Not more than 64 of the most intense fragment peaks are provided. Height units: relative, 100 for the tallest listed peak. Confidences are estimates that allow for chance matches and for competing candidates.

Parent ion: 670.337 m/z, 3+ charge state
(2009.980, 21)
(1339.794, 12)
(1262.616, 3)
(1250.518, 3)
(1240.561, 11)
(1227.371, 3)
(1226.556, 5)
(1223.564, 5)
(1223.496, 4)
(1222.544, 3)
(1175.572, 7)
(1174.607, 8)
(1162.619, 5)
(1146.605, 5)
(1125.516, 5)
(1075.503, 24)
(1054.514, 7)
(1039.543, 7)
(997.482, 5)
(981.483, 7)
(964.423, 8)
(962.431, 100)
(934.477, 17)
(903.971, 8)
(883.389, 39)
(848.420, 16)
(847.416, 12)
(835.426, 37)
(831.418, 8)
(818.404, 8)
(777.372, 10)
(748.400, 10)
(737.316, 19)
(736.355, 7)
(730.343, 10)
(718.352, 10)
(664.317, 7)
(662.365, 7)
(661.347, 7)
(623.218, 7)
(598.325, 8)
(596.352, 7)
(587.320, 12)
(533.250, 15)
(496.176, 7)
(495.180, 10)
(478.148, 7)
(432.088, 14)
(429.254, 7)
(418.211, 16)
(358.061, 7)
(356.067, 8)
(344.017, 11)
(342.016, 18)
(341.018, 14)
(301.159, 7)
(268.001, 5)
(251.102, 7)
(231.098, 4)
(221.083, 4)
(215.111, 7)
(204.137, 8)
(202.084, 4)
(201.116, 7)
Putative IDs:
* SLRTEMEDLVSSKDDVGK [90%]
Modifications: none
Elemental formula: C82H141N23O33S
Calculated monoisotopic mass: 2007.9783 Da
Intensity explained: 36%
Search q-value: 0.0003
Peak assignments:
m/z 204.137: y(2)
m/z 533.250: y(5)
m/z 661.347: y(6)
m/z 835.426: y(8)
m/z 418.211: y(8) 2+
m/z 934.477: y(9)
m/z 587.320: b(5)
m/z 718.352: b(6)
m/z 962.431: b(8)
m/z 1075.503: b(9)
m/z 818.404: y(8)-NH3

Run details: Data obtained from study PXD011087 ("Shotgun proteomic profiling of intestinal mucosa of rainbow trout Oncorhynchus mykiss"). The sample is from Oncorhynchus mykiss. The sample: material: posterior intestinal mucosa; treatment: mock exposure (sterile tryptic soya broth); time: 3 days post exposure; extract: FASP tryptic digest. The protease used was trypsin. Instrument: TripleTOF 5600.